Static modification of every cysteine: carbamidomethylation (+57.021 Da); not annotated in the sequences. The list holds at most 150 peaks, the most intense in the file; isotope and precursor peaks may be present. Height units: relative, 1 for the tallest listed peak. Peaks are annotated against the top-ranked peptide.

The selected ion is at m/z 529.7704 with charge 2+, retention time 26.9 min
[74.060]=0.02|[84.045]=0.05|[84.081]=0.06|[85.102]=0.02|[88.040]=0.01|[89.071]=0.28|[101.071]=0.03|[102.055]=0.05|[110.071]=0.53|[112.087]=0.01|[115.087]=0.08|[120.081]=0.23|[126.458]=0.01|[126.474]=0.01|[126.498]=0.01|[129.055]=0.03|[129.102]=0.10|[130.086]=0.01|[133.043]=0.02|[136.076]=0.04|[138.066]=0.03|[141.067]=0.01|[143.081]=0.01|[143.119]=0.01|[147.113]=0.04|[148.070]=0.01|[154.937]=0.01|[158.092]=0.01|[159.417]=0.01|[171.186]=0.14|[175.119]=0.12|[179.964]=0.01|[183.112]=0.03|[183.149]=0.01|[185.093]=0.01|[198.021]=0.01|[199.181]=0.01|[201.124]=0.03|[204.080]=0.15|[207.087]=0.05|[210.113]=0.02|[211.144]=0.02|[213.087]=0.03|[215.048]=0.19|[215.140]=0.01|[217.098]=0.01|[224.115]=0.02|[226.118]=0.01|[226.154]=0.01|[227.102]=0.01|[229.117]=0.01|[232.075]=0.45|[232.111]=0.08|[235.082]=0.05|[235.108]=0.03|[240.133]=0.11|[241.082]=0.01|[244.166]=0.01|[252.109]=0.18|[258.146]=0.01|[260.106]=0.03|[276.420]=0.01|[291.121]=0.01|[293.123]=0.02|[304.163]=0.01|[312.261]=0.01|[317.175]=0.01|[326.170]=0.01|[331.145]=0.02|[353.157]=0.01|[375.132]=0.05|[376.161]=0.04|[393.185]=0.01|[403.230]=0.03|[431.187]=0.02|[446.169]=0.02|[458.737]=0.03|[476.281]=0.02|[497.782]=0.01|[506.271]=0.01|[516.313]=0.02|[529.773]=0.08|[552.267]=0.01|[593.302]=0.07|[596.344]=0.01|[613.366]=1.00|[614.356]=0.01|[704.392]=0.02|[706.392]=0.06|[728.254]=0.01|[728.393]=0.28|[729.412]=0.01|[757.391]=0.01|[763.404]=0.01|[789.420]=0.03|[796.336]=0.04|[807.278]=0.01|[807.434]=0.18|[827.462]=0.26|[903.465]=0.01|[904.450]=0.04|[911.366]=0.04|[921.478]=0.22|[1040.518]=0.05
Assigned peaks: 175.12 [y1 +R]; 304.16 [y2 +E]; 403.23 [y3 +V]; 516.31 [y4 +I]; 613.37 [y5 +P]; 728.39 [y6 +D]; 827.46 [y7 +V]; 232.08 [b2 +AC]; 331.15 [b3 +V]; 446.17 [b4 +D]; 158.09 [y1-NH3]; 596.34 [y5-NH3]; 204.08 [a2]; 326.17 [internal DPI]; 375.13 [internal CVD]; 84.05 [imm. E-H2O]; 88.04 [imm. D]; 102.06 [imm. E]; 112.09 [imm. R-NH3]; 133.04 [imm. C(cam)]
ID: ACVDPIVER
Certainty: 99%
Modified residues: only the fixed ones
Chemical formula: C44H75N13O15S
Monoisotopic mass: 1057.5226 Da
Mass error: +3.4 ppm
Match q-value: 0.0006
Protein match: xanthine dehydrogenase (SMACR_04084, A0A8S8ZLZ7)
Position in protein: 1349-1357
Organism: Sordaria macrospora

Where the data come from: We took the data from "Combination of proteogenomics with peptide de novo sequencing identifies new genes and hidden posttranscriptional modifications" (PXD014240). In terms of species, the sample is from Sordaria macrospora. Experimental condition: strain: R19027 (wild type); genotype: wild type; genome: PRJNA391581; material: mycelium; time: 7 days; medium: BMM liquid medium; method: trypsin digestion, pH 8. Proteins were subjected to digestion with trypsin.